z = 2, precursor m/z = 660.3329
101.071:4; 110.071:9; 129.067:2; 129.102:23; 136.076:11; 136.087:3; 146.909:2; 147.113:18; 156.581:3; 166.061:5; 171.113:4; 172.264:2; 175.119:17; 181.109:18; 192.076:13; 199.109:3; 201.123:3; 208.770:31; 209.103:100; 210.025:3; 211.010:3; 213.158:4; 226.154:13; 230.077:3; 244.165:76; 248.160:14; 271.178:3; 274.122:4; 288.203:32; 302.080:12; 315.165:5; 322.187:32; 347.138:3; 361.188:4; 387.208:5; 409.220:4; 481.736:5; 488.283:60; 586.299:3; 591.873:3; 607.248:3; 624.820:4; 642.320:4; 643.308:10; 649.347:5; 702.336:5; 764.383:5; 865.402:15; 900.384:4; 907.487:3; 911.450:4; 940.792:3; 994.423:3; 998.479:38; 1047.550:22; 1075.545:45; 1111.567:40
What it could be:
1) AHISFDSSNLTK (confidence 99%)
PTMs: none
Theoretical neutral mass: 1318.6517 Da
Precursor error: -0.4 ppm
Cleavages seen: 8 of 11
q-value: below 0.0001
Source protein: Glucose-6-phosphate isomerase (pgi, A0A3S6QQ96)
Location: 2-13
Measured neutral mass: 1318.651 Da
Order not fixed by the main ion series: S7-L10
Annotation:
110.071  immonium H
129.102  y(1)-H2O
147.113  y(1)
181.109  a(2)
209.103  b(2)
248.160  y(2)
315.165  internal SNL
322.187  b(3)
409.220  b(4)
624.820  y(11)++
649.347  y(6)
764.383  y(7)
911.450  y(8)
998.479  y(9)
1111.567  y(10)

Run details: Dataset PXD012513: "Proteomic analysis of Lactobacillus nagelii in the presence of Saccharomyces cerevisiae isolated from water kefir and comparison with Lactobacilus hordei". Conditions of this sample: organism: Liquorilactobacillus hordei; strain: TMW 1.1822; material: whole culture cells; treatment: none (single culture); time: 10 hour; medium: water kefir medium. The peptides result from digestion with trypsin. The instrument in this experiment was Q Exactive HF; ions were fragmented by HCD.